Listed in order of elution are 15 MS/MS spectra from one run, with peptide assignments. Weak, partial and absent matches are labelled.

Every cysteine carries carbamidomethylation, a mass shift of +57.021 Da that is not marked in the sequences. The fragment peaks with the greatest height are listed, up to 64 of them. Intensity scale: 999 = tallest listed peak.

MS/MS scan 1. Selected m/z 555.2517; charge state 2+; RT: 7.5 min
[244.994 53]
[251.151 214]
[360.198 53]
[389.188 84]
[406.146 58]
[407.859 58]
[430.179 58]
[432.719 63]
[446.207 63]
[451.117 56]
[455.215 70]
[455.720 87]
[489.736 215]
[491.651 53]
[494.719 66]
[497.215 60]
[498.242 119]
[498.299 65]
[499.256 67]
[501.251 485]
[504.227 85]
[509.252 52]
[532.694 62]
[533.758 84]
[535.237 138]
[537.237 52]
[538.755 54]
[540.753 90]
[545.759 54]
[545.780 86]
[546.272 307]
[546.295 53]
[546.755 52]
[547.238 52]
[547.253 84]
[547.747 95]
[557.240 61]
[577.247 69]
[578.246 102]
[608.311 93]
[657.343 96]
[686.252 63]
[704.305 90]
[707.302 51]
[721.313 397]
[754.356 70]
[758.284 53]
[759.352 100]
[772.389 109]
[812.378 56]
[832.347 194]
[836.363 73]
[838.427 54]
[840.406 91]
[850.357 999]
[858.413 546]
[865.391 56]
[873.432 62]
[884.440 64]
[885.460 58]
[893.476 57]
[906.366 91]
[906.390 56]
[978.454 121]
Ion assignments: 535.237 = y5 | 721.313 = y6 +W | 850.357 = y7 +E | 978.454 = y8 +K | 489.736 = y8 2+ | 389.188 = b3 +MKE | 704.305 = b5 +WE | 906.366 = b7 +SD | 832.347 = y7-H2O
First choice: MKEWESDGK
Posterior probability: 0.99
Explained intensity: 32%
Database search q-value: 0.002
Neutral mass: 1108.489 Da

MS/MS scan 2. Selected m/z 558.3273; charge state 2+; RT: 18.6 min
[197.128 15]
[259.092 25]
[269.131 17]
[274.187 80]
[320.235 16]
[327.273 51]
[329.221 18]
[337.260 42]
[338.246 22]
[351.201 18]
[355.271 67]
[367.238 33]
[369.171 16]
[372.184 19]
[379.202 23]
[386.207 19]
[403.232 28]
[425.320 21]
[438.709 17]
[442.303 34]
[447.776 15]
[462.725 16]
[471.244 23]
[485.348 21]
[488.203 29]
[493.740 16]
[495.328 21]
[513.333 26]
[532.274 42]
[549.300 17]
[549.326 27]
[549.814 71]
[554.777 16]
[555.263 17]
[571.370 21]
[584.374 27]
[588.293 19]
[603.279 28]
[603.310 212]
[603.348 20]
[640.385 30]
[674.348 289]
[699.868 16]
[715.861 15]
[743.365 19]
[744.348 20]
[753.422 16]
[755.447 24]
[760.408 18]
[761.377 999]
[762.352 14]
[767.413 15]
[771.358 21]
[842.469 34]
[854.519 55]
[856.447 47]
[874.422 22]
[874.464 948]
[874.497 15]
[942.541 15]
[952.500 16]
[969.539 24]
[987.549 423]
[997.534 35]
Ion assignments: 274.187 = y2 +VR | 403.232 = y3 +E | 532.274 = y4 +E | 603.310 = y5 +A | 674.348 = y6 +A | 761.377 = y7 +S | 874.464 = y8 +I | 987.549 = y9 +L | 355.271 = b3 +KLI | 442.303 = b4 +S | 584.374 = b6 +AA | 842.469 = b8 +EE | 386.207 = y3-NH3 | 743.365 = y7-H2O | 744.348 = y7-NH3 | 856.447 = y8-H2O | 969.539 = y9-H2O | 337.260 = b3-H2O | 338.246 = b3-NH3 | 495.328 = b5-H2O | 327.273 = a3 | 549.326 = precursor-H2O 2+ | 549.814 = precursor-NH3 2+ | 259.092 = internal EE
First choice: KLISAAEEVR
Posterior probability: 0.99
Explained intensity: 81%
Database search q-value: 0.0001
Neutral mass: 1114.640 Da

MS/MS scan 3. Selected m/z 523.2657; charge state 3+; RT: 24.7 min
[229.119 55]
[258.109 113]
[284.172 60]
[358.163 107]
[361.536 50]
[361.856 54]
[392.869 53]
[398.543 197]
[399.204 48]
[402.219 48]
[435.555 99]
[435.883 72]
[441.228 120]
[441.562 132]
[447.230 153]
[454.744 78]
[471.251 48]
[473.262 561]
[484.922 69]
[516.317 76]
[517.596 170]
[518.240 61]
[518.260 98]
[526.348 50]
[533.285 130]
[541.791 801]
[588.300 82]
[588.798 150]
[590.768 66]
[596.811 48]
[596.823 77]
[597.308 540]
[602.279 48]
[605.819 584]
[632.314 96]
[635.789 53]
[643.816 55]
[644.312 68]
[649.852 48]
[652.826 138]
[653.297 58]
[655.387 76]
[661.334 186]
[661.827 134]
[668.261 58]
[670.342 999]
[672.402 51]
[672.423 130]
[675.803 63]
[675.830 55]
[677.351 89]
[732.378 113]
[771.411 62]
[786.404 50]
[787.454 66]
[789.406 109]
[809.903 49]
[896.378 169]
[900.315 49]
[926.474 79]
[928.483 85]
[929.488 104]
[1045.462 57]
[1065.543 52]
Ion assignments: 672.423 = y5 | 787.454 = y6 +D | 473.262 = y8 2+ +GT | 541.791 = y9 2+ +H | 605.819 = y10 2+ +Q | 670.342 = y11 2+ +E | 447.230 = y11 3+ | 484.922 = y12 3+ +L | 229.119 = b2 +DL | 358.163 = b3 +E | 896.378 = b8 | 526.348 = y4-NH3 | 655.387 = y5-NH3 | 928.483 = y8-NH3 | 1065.543 = y9-NH3 | 533.285 = y9-NH3 2+ | 596.811 = y10-H2O 2+ | 597.308 = y10-NH3 2+ | 661.334 = y11-H2O 2+ | 661.827 = y11-NH3 2+ | 517.596 = precursor-NH3 3+ | 258.109 = internal EQ
First choice: DLEQHGTDEVLRR
Posterior probability: 0.99
Explained intensity: 62%
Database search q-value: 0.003
Neutral mass: 1566.775 Da

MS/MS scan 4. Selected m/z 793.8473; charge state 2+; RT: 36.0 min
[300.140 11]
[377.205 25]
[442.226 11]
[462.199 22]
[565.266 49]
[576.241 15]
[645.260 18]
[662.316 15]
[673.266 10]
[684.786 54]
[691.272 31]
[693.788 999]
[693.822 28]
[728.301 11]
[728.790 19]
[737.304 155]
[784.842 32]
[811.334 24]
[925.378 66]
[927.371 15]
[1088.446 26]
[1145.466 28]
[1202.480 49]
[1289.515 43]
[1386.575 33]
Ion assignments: 377.205 = y3 +TEK | 565.266 = y5 +GM | 811.334 = y7 +DM | 925.378 = y8 +N | 1088.446 = y9 +Y | 1145.466 = y10 +G | 1202.480 = y11 +G | 1289.515 = y12 +S | 645.260 = y12 2+ | 1386.575 = y13 +P | 693.788 = y13 2+ | 737.304 = y14 2+ +S | 442.226 = b5 | 662.316 = b7 +GY | 684.786 = y13-H2O 2+ | 728.301 = y14-H2O 2+ | 728.790 = y14-NH3 2+ | 784.842 = precursor-H2O 2+ | 462.199 = internal PSGGY | 576.241 = internal PSGGYN
First choice: LSPSGGYNDMGMTEK
Posterior probability: 0.99
Explained intensity: 95%
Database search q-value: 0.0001
Neutral mass: 1585.680 Da

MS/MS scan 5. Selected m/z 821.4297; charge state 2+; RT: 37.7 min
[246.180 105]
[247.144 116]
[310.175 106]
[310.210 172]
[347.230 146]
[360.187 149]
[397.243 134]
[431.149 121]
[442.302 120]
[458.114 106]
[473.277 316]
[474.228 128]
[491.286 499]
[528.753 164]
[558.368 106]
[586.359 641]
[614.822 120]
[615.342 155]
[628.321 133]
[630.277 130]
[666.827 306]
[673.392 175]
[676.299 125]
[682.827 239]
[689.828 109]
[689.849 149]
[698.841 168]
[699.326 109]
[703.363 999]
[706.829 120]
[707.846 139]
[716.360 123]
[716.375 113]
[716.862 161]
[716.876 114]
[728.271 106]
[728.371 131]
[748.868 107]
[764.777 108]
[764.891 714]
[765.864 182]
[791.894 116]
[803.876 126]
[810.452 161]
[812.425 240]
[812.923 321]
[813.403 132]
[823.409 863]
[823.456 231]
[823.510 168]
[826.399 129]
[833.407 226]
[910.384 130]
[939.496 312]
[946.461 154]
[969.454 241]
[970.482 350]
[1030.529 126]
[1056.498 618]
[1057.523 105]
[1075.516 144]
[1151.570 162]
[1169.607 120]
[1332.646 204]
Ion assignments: 246.180 = y2 +VK | 491.286 = y5 +GTS | 703.363 = y7 +PD | 1056.498 = y10 +SHE | 528.753 = y10 2+ | 1332.646 = y12 +YL | 666.827 = y12 2+ | 716.360 = y13 2+ +V | 764.891 = y14 2+ +P | 310.210 = b3 +LPV | 473.277 = b4 +Y | 586.359 = b5 +L | 673.392 = b6 +S | 810.452 = b7 +H | 939.496 = b8 +E | 1151.570 = b10 +PD | 698.841 = b13 2+ +GTS | 707.846 = y13-NH3 2+ | 558.368 = a5 | 812.425 = precursor-H2O 2+ | 812.923 = precursor-NH3 2+ | 716.862 = y13 2+ M+1
First choice: LPVYLSHEPDGTSVK
Posterior probability: 0.99
Explained intensity: 50%
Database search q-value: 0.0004
Neutral mass: 1640.845 Da

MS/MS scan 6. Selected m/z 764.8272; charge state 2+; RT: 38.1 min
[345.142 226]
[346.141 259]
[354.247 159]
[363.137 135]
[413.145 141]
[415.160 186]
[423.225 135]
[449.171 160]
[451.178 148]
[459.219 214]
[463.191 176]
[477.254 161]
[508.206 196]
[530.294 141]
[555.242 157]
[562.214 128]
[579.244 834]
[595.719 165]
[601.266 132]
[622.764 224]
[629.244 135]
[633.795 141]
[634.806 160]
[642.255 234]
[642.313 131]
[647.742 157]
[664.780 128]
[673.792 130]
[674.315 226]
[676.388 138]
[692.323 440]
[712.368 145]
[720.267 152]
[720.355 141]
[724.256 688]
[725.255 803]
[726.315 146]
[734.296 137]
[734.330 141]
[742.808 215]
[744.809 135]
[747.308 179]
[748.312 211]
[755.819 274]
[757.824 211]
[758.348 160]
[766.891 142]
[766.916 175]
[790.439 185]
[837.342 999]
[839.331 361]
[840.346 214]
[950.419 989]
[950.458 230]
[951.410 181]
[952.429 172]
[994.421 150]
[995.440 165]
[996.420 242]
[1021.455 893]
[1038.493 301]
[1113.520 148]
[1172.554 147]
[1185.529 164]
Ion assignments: 724.256 = y5 | 837.342 = y6 +L | 950.419 = y7 +I | 1021.455 = y8 +A | 345.142 = b3 +SEQ | 508.206 = b4 +Y | 579.244 = b5 +A | 692.323 = b6 +I | 562.214 = b5-NH3 | 674.315 = b6-H2O | 755.819 = precursor-H2O 2+
First choice: SEQYAILDNCCR
Posterior probability: 0.45
Not ruled out: SEQYALLDNCCR - 0.45
Neutral mass: 1527.640 Da

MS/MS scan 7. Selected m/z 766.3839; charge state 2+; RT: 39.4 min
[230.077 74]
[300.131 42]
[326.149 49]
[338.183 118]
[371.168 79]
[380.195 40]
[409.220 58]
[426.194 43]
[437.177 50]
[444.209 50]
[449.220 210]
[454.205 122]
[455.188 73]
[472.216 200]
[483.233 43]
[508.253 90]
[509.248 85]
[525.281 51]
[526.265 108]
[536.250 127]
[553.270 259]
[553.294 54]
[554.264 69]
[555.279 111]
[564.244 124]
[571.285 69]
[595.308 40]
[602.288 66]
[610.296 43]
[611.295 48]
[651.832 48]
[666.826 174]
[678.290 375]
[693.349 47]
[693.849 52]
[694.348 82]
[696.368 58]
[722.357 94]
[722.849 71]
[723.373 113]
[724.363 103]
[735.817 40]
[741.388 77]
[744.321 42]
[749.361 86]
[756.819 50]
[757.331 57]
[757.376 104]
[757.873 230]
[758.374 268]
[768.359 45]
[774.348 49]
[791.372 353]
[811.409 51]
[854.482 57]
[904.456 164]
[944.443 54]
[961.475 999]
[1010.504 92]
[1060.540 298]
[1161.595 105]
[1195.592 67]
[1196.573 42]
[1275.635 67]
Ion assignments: 449.220 = y4 | 564.244 = y5 +D | 678.290 = y6 +N | 791.372 = y7 +L | 904.456 = y8 +L | 961.475 = y9 +G | 1060.540 = y10 +V | 1161.595 = y11 +T | 1275.635 = y12 +N | 371.168 = b4 | 472.216 = b5 +T | 571.285 = b6 +V | 741.388 = b8 +GL | 854.482 = b9 +L | 774.348 = y7-NH3 | 944.443 = y9-NH3 | 693.349 = y13-H2O 2+ | 722.357 = y14-NH3 2+ | 454.205 = b5-H2O | 455.188 = b5-NH3 | 553.270 = b6-H2O | 554.264 = b6-NH3 | 610.296 = b7-H2O | 723.373 = b8-H2O | 724.363 = b8-NH3 | 757.376 = precursor-H2O 2+ | 757.873 = precursor-NH3 2+ | 230.077 = internal ND | 300.131 = internal GQN | 693.849 = y13-H2O 2+ M+1 | 694.348 = y13-H2O 2+ M+2 | 758.374 = precursor-NH3 2+ M+1
First choice: AGQNTVGLLNDGMNK
Posterior probability: 0.99
Explained intensity: 70%
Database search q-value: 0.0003
Neutral mass: 1530.753 Da

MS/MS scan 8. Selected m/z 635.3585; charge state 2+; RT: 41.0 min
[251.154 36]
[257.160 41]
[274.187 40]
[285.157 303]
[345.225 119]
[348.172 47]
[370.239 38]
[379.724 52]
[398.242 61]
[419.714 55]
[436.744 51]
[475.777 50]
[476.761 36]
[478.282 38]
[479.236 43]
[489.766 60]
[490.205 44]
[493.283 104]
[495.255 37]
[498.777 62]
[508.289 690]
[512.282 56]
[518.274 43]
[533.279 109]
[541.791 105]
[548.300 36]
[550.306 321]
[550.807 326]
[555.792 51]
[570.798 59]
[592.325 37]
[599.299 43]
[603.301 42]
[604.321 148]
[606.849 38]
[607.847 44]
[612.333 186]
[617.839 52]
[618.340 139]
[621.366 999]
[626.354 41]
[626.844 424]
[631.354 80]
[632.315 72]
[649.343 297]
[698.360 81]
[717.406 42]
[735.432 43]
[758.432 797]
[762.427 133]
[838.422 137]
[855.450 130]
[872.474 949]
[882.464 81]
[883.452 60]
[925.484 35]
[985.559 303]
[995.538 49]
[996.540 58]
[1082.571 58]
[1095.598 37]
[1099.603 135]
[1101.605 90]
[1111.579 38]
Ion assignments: 274.187 = y2 +VR | 345.225 = y3 +A | 508.289 = y4 +Y | 621.366 = y5 +I | 758.432 = y6 +H | 379.724 = y6 2+ | 872.474 = y7 +N | 436.744 = y7 2+ | 985.559 = y8 +L | 493.283 = y8 2+ | 1099.603 = y9 +N | 550.306 = y9 2+ | 606.849 = y10 2+ +L | 285.157 = b3 +GLN | 398.242 = b4 +L | 512.282 = b5 +N | 649.343 = b6 +H | 762.427 = b7 +I | 925.484 = b8 +Y | 996.540 = b9 +A | 1095.598 = b10 +V | 548.300 = b10 2+ | 855.450 = y7-NH3 | 1082.571 = y9-NH3 | 541.791 = y9-NH3 2+ | 495.255 = b5-NH3 | 632.315 = b6-NH3 | 489.766 = b9-H2O 2+ | 257.160 = a3 | 626.354 = precursor-H2O 2+ | 626.844 = precursor-NH3 2+ | 479.236 = internal NLNH | 550.807 = y9 2+ M+1
First choice: GLNLNHIYAVR
Posterior probability: 0.99
Explained intensity: 77%
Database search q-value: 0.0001
Neutral mass: 1268.702 Da

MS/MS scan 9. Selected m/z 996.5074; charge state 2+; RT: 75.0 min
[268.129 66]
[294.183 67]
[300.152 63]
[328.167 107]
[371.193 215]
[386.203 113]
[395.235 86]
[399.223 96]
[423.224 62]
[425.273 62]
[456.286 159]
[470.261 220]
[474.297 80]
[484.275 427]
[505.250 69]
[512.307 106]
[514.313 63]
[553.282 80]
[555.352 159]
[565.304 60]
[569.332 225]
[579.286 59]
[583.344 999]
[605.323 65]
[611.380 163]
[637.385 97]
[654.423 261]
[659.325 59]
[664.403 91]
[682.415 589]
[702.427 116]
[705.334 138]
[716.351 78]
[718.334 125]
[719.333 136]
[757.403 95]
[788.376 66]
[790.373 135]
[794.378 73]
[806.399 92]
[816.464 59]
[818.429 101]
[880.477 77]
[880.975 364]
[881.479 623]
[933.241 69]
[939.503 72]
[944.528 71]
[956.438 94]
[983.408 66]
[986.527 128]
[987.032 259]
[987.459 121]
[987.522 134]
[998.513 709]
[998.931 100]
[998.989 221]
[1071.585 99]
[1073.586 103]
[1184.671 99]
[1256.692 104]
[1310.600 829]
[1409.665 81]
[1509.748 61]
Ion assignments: 956.438 = y8 | 1310.600 = y11 +PQE | 1409.665 = y12 +V | 705.334 = y12 2+ | 371.193 = b4 | 484.275 = b5 +I | 583.344 = b6 +V | 682.415 = b7 +V | 719.333 = y6-NH3 | 664.403 = b7-H2O | 555.352 = a6 | 654.423 = a7 | 399.223 = internal ADIV
First choice: ALADIVVPQEYGMTVEEK
Posterior probability: 0.45
Not ruled out: ALADLVVPQEYGMTVEEK - 0.45
Neutral mass: 1991.000 Da

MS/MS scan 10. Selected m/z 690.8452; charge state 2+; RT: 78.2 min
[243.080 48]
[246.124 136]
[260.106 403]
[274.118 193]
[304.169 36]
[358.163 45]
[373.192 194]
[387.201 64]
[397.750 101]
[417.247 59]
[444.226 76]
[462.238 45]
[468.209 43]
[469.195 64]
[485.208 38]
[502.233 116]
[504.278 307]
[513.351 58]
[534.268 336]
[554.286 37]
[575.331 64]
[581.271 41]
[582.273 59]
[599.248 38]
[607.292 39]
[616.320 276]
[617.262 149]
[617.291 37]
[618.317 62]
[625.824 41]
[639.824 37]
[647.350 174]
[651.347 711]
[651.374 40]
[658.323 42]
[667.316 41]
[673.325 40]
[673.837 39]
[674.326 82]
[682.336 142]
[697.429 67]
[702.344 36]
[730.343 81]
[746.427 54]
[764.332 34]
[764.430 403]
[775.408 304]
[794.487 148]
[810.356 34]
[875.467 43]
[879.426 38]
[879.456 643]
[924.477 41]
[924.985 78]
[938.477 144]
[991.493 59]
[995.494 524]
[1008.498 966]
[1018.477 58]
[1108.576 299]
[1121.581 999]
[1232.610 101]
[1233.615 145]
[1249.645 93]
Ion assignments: 504.278 = y4 | 651.347 = y5 +F | 764.430 = y6 +I | 879.456 = y7 +D | 1008.498 = y8 +E | 1121.581 = y9 +I | 1249.645 = y10 +Q | 260.106 = b2 +MQ | 373.192 = b3 +I | 502.233 = b4 +E | 617.262 = b5 +D | 730.343 = b6 +I | 746.427 = y6-H2O | 1232.610 = y10-NH3 | 616.320 = y10-H2O 2+ | 243.080 = b2-NH3 | 485.208 = b4-NH3 | 599.248 = b5-H2O | 682.336 = precursor-NH3 2+ | 358.163 = internal IED | 1233.615 = y10-NH3 M+1
First choice: MQIEDIFTVER
Posterior probability: 0.99
Explained intensity: 60%
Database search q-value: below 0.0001
Neutral mass: 1379.676 Da

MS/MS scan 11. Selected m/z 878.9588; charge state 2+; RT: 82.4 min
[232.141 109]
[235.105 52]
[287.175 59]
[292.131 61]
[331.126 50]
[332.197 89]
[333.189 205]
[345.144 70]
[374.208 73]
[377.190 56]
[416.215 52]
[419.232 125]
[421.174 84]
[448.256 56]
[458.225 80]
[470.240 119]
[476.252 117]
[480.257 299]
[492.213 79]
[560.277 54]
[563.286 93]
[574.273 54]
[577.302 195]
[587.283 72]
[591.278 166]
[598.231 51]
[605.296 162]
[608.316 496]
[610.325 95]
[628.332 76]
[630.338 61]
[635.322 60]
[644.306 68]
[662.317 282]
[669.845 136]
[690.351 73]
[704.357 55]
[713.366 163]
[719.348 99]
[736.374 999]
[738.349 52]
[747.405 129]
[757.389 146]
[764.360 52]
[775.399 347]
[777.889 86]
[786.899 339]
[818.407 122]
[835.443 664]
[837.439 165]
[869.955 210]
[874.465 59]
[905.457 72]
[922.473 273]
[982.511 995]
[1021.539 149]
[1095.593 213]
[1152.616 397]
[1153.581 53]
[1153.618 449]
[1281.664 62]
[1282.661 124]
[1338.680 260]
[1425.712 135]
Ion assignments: 232.141 = y2 +GR | 333.189 = y3 +T | 480.257 = y4 +F | 608.316 = y5 +Q | 736.374 = y6 +Q | 835.443 = y7 +V | 982.511 = y8 +F | 1095.593 = y9 +L | 1152.616 = y10 +G | 1281.664 = y11 +E | 1338.680 = y12 +G | 669.845 = y12 2+ | 1425.712 = y13 +S | 713.366 = y13 2+ | 786.899 = y14 2+ +F | 332.197 = b3 +ALF | 419.232 = b4 +S | 476.252 = b5 +G | 605.296 = b6 +E | 662.317 = b7 +G | 775.399 = b8 +L | 922.473 = b9 +F | 1021.539 = b10 +V | 719.348 = y6-NH3 | 818.407 = y7-NH3 | 704.357 = y13-H2O 2+ | 777.889 = y14-H2O 2+ | 587.283 = b6-H2O | 644.306 = b7-H2O | 757.389 = b8-H2O | 448.256 = a5 | 577.302 = a6 | 747.405 = a8 | 869.955 = precursor-H2O 2+ | 292.131 = internal FSG | 331.126 = internal SGEG | 421.174 = internal FSGE | 1153.618 = y10 M+1
First choice: ALFSGEGLFVQQFTGR
Posterior probability: 0.99
Explained intensity: 82%
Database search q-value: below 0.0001
Neutral mass: 1755.903 Da

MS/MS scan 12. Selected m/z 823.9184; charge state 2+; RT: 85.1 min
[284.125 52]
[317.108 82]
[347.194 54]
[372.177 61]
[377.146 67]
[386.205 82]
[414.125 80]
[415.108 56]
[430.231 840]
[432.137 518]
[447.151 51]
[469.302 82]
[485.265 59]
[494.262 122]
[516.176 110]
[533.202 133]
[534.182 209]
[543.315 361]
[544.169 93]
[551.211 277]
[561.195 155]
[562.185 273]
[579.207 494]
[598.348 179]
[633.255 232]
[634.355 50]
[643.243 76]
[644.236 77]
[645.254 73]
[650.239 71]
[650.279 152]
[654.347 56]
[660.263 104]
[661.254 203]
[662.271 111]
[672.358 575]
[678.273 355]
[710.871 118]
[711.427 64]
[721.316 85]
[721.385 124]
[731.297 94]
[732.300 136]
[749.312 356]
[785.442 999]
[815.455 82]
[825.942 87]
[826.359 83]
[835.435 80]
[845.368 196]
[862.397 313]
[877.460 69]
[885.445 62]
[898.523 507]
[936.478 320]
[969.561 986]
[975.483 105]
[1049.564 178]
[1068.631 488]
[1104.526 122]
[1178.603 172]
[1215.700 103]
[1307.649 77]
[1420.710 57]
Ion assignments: 430.231 = y4 | 543.315 = y5 +L | 672.358 = y6 +E | 785.442 = y7 +L | 898.523 = y8 +I | 969.561 = y9 +A | 1068.631 = y10 +V | 1215.700 = y11 +F | 317.108 = b3 +SDN | 432.137 = b4 +D | 579.207 = b5 +F | 678.273 = b6 +V | 749.312 = b7 +A | 862.397 = b8 +I | 975.483 = b9 +L | 1104.526 = b10 +E | 654.347 = y6-H2O | 414.125 = b4-H2O | 415.108 = b4-NH3 | 561.195 = b5-H2O | 660.263 = b6-H2O | 661.254 = b6-NH3 | 731.297 = b7-H2O | 845.368 = b8-NH3 | 551.211 = a5 | 650.279 = a6 | 721.316 = a7 | 284.125 = internal PEG | 377.146 = internal NDF | 469.302 = internal ILEL
First choice: SDNDFVAILELPEGK
Posterior probability: 0.99
Explained intensity: 70%
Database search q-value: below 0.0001
Neutral mass: 1645.822 Da

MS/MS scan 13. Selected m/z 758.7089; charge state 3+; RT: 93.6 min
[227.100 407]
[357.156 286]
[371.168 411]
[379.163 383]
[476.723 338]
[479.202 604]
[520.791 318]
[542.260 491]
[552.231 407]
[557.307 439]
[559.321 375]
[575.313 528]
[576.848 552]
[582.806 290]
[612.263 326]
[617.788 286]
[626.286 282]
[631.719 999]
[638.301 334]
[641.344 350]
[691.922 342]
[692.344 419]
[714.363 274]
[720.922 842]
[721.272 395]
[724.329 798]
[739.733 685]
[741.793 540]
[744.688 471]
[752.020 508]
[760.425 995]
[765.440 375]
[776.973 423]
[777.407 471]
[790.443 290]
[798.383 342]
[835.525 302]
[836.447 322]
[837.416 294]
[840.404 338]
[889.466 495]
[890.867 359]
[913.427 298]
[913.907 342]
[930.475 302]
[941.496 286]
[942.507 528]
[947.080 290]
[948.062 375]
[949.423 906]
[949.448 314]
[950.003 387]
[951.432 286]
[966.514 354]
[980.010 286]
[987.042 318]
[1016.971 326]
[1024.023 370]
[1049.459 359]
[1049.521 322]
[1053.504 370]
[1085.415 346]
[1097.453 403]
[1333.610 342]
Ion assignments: 949.423 = y7 | 617.788 = y10 2+ +ADV | 1333.610 = y11 +V | 941.496 = b8
First choice: YPEPLEVLVADVPTYDYYK
Posterior probability: 0.60
Neutral mass: 2273.105 Da

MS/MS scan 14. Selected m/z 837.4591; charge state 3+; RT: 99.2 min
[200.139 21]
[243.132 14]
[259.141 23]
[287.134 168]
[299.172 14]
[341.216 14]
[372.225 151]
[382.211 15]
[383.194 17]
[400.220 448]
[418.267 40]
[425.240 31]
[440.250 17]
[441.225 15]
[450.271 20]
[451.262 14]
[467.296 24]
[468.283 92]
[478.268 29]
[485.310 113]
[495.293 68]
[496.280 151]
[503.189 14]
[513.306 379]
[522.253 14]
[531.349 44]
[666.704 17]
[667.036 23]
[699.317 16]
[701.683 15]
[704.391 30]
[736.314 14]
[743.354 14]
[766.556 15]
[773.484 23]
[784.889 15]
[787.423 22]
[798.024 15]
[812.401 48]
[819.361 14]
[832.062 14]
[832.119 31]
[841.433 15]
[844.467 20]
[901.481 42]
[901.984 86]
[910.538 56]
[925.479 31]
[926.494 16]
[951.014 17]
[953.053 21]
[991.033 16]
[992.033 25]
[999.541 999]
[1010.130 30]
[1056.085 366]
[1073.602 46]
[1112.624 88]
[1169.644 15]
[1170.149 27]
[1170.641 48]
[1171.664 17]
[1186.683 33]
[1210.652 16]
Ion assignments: 418.267 = y4 | 531.349 = y5 +I | 773.484 = y7 +LE | 910.538 = y8 +H | 1073.602 = y9 +Y | 1186.683 = y10 +L | 787.423 = y13 2+ +NCL | 901.481 = y15 2+ +DL | 951.014 = y16 2+ +V | 999.541 = y17 2+ +P | 1056.085 = y18 2+ +L | 1112.624 = y19 2+ +I | 1169.644 = y20 2+ +N | 287.134 = b3 +TAN | 400.220 = b4 +I | 513.306 = b5 +L | 991.033 = y17-NH3 2+ | 382.211 = b4-H2O | 383.194 = b4-NH3 | 495.293 = b5-H2O | 496.280 = b5-NH3 | 259.141 = a3 | 372.225 = a4 | 485.310 = a5 | 299.172 = internal ANI | 341.216 = internal NIL | 425.240 = internal LPVD | 503.189 = internal DLNC | 699.317 = internal PVDLNC | 901.984 = y15 2+ M+1 | 1170.149 = y20 2+ M+1 | 1170.641 = y20 2+ M+2
First choice: TANILPVDLNCLLYHLEITLGK
Posterior probability: 0.99
Explained intensity: 83%
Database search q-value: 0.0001
From protein: Trehalase (XAT740_LOCUS16031, A0A814KSL1)
Residues: 288-309
Neutral mass: 2509.355 Da

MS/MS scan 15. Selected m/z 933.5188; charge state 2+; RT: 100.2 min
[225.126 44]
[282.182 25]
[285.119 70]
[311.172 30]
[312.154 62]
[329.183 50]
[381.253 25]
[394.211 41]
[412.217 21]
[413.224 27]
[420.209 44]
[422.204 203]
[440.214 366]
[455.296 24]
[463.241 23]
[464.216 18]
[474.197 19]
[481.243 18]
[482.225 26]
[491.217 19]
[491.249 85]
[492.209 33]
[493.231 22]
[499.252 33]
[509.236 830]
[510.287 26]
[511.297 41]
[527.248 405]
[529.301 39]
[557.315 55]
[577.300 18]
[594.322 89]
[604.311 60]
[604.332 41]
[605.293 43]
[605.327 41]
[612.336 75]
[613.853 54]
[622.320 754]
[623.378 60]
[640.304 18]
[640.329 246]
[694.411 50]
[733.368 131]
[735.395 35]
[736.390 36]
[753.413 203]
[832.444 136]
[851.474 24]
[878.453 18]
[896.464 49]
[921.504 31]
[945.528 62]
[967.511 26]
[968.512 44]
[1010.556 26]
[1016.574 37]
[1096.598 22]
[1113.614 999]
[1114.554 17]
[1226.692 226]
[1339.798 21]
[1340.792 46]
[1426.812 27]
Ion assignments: 420.209 = y4 | 491.249 = y5 +A | 604.332 = y6 +L | 733.368 = y7 +E | 832.444 = y8 +V | 945.528 = y9 +I | 1016.574 = y10 +A | 1113.614 = y11 +P | 557.315 = y11 2+ | 1226.692 = y12 +L | 613.853 = y12 2+ | 1339.798 = y13 +L | 1426.812 = y14 +S | 225.126 = b2 +(pyro)-QL | 312.154 = b3 +S | 440.214 = b4 +Q | 527.248 = b5 +S | 640.329 = b6 +L | 753.413 = b7 +L | 921.504 = b9 +PA | 1096.598 = y11-NH3 | 422.204 = b4-H2O | 509.236 = b5-H2O | 622.320 = b6-H2O | 735.395 = b7-H2O | 736.390 = b7-NH3 | 412.217 = a4 | 499.252 = a5 | 612.336 = a6 | 282.182 = internal LPA | 311.172 = internal LSQ-H2O | 329.183 = internal LSQ | 381.253 = internal PAIV | 623.378 = internal PAIVEL
First choice: (pyro)-QLSQSLLPAIVELASDAK
Posterior probability: 0.99
Explained intensity: 84%
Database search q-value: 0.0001
Neutral mass: 1865.023 Da

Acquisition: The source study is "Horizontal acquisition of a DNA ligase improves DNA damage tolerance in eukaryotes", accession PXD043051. The material is from Adineta vaga. The sample: material: whole animal soluble protein extract. Cleavage enzyme: trypsin. The measurements were made on timsTOF Pro.